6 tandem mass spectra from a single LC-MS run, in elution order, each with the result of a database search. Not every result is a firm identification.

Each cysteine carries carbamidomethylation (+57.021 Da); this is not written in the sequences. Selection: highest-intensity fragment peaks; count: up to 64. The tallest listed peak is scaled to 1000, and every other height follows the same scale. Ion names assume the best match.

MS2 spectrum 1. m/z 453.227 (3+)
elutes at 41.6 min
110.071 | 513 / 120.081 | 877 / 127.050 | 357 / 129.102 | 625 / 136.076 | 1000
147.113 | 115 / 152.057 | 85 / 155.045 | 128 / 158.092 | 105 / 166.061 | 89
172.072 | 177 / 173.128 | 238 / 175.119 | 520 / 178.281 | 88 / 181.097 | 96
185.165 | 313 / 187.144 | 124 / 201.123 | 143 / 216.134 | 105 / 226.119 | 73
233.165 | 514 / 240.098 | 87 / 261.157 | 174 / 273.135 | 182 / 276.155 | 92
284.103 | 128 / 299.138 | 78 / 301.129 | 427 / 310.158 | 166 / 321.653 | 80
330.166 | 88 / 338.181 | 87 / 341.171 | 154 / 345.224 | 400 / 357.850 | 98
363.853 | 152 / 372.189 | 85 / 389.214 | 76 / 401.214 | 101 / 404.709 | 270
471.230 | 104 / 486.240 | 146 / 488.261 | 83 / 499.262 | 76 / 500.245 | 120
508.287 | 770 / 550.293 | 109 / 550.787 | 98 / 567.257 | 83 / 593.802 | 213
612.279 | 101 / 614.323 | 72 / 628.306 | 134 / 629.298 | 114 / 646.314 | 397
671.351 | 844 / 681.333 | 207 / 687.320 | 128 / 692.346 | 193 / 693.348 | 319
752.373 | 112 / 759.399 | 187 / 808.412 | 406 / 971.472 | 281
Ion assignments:
110.071 immonium H
136.076 immonium Y
155.045 b2-17
158.092 y1-17
172.072 b2
175.119 y1
216.134 int. SK
273.135 int. YH-28
301.129 int. YH
345.224 y3
404.709 y6^2
486.240 y7^2
508.287 y4
593.802 y9^2
671.351 y5
687.320 b6
808.412 y6
971.472 y7
Putative IDs:
  GNSKYHYYGIR (prob. 50%)
  GNSKYHYYGLR (prob. 50%)
Mass alone cannot separate the I and L versions.

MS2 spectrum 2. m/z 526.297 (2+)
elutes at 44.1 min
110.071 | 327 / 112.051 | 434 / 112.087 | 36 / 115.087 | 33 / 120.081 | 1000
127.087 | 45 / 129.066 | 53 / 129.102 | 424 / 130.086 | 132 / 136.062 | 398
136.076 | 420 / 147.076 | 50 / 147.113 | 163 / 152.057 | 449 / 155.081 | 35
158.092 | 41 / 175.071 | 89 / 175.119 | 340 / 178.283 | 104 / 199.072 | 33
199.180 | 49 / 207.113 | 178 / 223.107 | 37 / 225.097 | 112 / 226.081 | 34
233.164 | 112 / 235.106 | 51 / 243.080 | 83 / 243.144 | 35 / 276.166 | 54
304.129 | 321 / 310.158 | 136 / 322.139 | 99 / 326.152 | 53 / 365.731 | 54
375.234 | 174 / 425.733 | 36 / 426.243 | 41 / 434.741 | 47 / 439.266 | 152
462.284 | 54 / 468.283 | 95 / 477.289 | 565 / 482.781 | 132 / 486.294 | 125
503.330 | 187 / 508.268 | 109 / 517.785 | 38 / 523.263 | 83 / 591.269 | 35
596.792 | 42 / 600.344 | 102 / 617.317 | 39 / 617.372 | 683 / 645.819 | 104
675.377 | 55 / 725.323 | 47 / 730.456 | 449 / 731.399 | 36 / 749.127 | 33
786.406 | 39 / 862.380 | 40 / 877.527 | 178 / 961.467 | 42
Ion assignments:
112.087 immonium R-17
120.081 immonium F
147.076 a2
158.092 y1-17
175.071 b2
175.119 y1
207.113 int. SF-28
235.106 int. SF
243.144 int. NK
276.166 y2
304.129 b3-18
322.139 b3
365.731 y6^2
375.234 y3
439.266 y7^2
482.781 y8^2
503.330 y4
517.785 parent-17^2
600.344 y5-17
617.372 y5
730.456 y6
877.527 y7
Putative IDs:
  SSFINKVTR (prob. 99%)
Modified residues: none; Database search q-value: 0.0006; Residues the ladder does not order: none

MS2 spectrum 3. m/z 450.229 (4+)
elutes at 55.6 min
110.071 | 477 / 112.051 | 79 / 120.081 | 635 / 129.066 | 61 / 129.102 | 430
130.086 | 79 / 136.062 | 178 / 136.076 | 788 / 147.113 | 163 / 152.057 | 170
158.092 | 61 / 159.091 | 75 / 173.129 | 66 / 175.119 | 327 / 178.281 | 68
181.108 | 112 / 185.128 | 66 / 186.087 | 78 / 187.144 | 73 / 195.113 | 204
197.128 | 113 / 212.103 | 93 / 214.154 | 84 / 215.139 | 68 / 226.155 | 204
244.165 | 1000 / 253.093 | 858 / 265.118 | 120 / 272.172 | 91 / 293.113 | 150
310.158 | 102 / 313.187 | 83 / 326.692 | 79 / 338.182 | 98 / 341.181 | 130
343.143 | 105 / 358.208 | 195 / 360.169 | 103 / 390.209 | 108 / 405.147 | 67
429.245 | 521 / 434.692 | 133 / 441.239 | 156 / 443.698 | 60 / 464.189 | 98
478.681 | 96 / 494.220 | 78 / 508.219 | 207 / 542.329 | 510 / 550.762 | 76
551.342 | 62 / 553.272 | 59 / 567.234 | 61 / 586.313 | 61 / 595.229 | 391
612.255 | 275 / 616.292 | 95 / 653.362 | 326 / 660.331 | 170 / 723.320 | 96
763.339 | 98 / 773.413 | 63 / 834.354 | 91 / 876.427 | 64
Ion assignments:
110.071 immonium H
129.102 y1-18
130.086 y1-17
136.076 immonium Y
147.113 y1
158.092 int. AN-28
185.128 int. LA
186.087 int. AN
212.103 int. PN
226.155 y2-18
244.165 y2
253.093 b2
265.118 int. YE-28
293.113 int. YE
313.187 int. QLA
341.181 y3-17
343.143 int. PNM
358.208 y3
429.245 y4
434.692 b7-18^2
443.698 b7^2
464.189 b4
508.219 b8^2
542.329 y5
567.234 a5
595.229 b5
653.362 y6-17
723.320 b6
763.339 int. PNMKYE
773.413 y13^2
Putative IDs:
  HDPNMKYELQLANPK (prob. 99%)
Modified residues: none; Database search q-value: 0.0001; Residues the ladder does not order: H1-D2, P3-N4, L9-Q10

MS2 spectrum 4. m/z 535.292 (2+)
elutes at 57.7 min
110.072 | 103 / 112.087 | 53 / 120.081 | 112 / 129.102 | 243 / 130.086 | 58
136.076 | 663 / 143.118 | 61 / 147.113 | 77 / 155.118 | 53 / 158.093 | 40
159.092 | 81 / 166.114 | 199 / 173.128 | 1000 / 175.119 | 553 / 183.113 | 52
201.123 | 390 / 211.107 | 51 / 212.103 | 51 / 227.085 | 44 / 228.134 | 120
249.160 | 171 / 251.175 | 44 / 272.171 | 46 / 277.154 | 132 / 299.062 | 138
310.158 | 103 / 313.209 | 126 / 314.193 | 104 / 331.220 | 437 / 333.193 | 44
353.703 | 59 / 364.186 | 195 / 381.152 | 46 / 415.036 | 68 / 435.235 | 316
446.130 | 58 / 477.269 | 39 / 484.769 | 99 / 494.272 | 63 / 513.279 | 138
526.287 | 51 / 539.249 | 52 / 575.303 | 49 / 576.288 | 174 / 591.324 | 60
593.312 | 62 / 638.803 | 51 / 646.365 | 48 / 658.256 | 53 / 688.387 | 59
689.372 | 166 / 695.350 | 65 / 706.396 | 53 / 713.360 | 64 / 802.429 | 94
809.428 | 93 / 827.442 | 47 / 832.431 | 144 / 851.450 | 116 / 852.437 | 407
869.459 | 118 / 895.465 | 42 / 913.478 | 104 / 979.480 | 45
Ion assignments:
112.087 immonium R-17
120.081 immonium F
136.076 immonium Y
158.093 y1-17
173.128 a2
175.119 y1
183.113 b2-18
201.123 b2
249.160 int. YL-28
277.154 int. YL
313.209 y2-18
314.193 y2-17
331.220 y2
353.703 y5^2
364.186 b3
435.235 y6^2
477.269 b4
484.769 y7^2
526.287 parent-18^2
539.249 int. YLFD
575.303 y4-18
576.288 y4-17
593.312 y4
688.387 y5-18
689.372 y5-17
706.396 y5
851.450 y6-18
852.437 y6-17
869.459 y6
895.465 b7
Putative IDs:
  TVYLFDRR (prob. 99%)
Modified residues: none; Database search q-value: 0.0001; Residues the ladder does not order: F5-D6
Likely interfering peptide: YNDQHIPGSPFTAR [z=3] - y4 494.272, y5 591.324, b5 658.256, y8 832.431

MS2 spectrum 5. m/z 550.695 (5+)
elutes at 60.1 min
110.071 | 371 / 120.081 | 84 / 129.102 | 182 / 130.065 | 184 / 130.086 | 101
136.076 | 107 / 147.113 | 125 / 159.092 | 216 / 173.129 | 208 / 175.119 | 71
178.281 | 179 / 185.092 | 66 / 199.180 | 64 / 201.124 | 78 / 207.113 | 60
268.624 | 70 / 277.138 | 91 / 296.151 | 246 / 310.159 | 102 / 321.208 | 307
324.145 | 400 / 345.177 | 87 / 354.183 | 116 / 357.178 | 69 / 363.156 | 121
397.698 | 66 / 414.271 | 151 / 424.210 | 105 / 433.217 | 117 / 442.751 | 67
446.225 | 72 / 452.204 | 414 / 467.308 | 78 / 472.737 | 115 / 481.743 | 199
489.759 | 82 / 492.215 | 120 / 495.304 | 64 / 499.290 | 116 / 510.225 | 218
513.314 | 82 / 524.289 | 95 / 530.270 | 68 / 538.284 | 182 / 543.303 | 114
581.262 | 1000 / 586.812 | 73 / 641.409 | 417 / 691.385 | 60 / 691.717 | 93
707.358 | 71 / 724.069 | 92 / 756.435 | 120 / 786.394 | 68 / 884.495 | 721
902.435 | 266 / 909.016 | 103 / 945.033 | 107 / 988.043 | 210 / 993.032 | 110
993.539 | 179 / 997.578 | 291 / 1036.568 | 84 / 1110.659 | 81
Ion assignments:
110.071 immonium H
129.102 y1-18
130.086 y1-17
147.113 y1
159.092 immonium W
185.092 int. PS
296.151 a2
321.208 y6^2
324.145 b2
357.178 int. LGAD
414.271 y4
442.751 y9^2
492.215 b3-18
499.290 y10^2
510.225 b3
581.262 b4
641.409 y6
691.385 y21^3
691.717 y21^3 M+1
756.435 y7
884.495 y9
909.016 y18^2
988.043 y20^2
997.578 y10
1036.568 y21^2
1110.659 y11
Putative IDs:
  HWWAPPSASARPHSALLGADARPGLK (prob. 99%)
Modified residues: none; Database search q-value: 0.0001; Residues the ladder does not order: H1-W2, S7-A8, S9-A15, G18-A19, A21-R22, P23-L25

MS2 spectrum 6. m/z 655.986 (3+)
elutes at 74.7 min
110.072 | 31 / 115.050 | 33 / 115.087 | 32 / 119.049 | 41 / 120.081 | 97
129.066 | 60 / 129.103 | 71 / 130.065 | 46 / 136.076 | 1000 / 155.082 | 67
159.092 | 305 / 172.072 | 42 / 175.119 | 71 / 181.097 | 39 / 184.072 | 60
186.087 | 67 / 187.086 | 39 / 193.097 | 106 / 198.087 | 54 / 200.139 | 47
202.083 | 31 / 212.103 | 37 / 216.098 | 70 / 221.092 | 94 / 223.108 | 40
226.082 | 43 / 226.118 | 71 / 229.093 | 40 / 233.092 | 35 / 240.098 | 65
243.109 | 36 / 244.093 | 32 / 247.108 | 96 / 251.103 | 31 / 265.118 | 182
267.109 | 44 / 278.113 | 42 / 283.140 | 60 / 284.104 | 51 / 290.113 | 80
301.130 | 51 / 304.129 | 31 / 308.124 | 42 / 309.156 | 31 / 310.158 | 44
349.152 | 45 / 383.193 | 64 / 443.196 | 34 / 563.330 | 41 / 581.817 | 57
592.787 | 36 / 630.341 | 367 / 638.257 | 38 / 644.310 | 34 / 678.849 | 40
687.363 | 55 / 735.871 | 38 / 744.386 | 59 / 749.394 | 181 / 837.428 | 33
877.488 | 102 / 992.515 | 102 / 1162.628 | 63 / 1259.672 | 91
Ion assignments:
120.081 immonium F
136.076 immonium Y
155.082 int. PG
159.092 immonium W
175.119 y1
212.103 int. NP
229.093 int. NN
265.118 a2
301.130 int. WN
383.193 int. PGLD
563.330 y4
581.817 y10^2
630.341 y11^2
678.849 y12-17^2
687.363 y12^2
735.871 y13-17^2
744.386 y13^2
749.394 y6
837.428 y14^2
877.488 y7
992.515 y8
1162.628 y10
1259.672 y11
Putative IDs:
  EYWNNPGLDKGEQFLR (prob. 99%)
Modified residues: none; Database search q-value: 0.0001; Residues the ladder does not order: E1-Y2, G7-L8, G11-E12, Q13-L15

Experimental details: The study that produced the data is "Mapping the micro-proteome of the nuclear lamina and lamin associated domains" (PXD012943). The sample comes from Mus musculus. Proximity labelling (BioID with BioSITe peptide enrichment) in mouse fibroblasts maps proteins at the nuclear lamina and lamin-associated domains (LADs). Cells expressing BirA-m6A-tracer with DD-Dam-LMNB1 were grown with or without shield-1 ligand, and compared with LAP2β-BioID and BirA-m6A-tracer-only controls. The proteins had been digested by trypsin. Instrument used: LTQ Orbitrap. Fragmentation used: HCD.